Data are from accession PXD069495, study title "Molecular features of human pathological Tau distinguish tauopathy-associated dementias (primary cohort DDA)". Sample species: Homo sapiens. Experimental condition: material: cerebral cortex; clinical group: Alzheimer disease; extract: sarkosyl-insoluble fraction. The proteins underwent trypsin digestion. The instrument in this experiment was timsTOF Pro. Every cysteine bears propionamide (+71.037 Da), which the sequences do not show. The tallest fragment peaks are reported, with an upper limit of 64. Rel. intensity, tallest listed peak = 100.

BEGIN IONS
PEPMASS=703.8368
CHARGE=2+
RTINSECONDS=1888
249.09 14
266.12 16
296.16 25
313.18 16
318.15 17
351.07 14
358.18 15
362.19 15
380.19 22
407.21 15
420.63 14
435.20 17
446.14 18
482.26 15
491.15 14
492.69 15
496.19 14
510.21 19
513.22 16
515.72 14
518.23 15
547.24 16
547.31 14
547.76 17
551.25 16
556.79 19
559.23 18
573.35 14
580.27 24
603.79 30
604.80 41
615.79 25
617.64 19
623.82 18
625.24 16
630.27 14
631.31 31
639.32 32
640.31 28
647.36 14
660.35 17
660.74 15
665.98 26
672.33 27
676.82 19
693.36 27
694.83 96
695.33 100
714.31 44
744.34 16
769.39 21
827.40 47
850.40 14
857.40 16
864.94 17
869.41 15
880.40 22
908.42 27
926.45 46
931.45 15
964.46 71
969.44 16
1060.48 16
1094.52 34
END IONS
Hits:
1. EALEHLCTYEK (very strong)
Formula: C61H95N15O21S
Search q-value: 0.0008
From protein: N-alpha-acetyltransferase 15, NatA auxiliary subunit (NAA15, Q9BXJ9)
Protein's organism: Homo sapiens
Order not shown by the fragments: L3-E4, C7-K11
Fragment assignments: 714.31 is y5, 827.40 is y6 +L, 964.46 is y7 +H, 603.79 is y9++ +LE, 639.32 is y10++ +A, 580.27 is b5, 693.36 is b6 +L, 296.16 is b3-H2O, 694.83 is precursor-H2O++, 695.33 is precursor-NH3++, 380.19 is int(LEH)